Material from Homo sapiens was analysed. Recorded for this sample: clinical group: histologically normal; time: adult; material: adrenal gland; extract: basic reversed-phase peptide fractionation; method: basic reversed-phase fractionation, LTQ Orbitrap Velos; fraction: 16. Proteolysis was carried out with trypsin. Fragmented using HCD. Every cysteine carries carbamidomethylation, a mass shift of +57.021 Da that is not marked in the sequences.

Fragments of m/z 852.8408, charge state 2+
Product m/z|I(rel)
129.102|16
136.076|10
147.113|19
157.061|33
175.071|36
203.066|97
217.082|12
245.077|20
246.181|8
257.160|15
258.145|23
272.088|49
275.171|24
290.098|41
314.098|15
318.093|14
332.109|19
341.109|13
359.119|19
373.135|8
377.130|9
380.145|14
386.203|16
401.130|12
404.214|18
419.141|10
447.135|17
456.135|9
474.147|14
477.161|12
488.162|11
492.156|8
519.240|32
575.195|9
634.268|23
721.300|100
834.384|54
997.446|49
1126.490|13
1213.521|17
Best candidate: SDSSDSEYISDDEQK
Posterior probability: 0.99
Alternative assignments: nothing close
Mods: none
Formula: C67H101N17O35
Error: +1.4 ppm
Share of listed intensity explained: 90%
Bonds covered: 13 of 14
Protein match: MYND-type zinc finger-containing chromatin reader ZMYND8 (ZMYND8, Q9ULU4)
Location: 595-609
Order not shown by the fragments: S1-D2
Peak annotations: 129.102 [y1-H2O]; 136.076 [immonium Y]; 147.113 [y1]; 175.071 [a2]; 203.066 [b2]; 217.082 [internal SE]; 245.077 [internal DE]; 257.160 [y2-H2O]; 258.145 [y2-NH3]; 272.088 [b3-H2O]; 275.171 [y2]; 290.098 [b3]; 314.098 [internal DSE-H2O]; 318.093 [internal SDD]; 332.109 [internal DSE]; 359.119 [b4-H2O]; 373.135 [internal DEQ]; 377.130 [b4]; 380.145 [internal SEY]; 386.203 [y3-H2O]; 404.214 [y3]; 419.141 [internal SDSE]; 447.135 [internal SDDE]; 474.147 [b5-H2O]; 488.162 [internal DDEQ]; 492.156 [b5]; 519.240 [y4]; 634.268 [y5]; 721.300 [y6]; 834.384 [y7]; 997.446 [y8]; 1126.490 [y9]; 1213.521 [y10]